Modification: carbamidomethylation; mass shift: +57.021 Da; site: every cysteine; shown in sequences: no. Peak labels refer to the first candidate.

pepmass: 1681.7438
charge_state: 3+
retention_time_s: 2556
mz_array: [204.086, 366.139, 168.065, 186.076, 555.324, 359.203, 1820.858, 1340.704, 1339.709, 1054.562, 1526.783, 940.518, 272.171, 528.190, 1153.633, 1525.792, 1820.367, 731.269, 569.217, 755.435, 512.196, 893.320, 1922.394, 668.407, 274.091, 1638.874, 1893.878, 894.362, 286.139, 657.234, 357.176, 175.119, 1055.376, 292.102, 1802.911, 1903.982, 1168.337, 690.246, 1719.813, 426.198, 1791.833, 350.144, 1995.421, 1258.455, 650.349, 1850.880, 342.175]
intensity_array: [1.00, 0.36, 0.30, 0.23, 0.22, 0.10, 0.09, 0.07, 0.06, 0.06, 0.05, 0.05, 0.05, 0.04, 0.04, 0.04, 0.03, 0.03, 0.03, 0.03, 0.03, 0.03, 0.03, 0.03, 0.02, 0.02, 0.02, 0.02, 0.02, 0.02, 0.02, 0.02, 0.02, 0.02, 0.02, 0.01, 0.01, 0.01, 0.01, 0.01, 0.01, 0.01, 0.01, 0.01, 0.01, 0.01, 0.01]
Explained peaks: nothing assigned
Putative peptide: no confident match
Precursor neutral mass: 5042.210 Da

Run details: The proteins underwent trypsin digestion. Peptide fragmentation: HCD.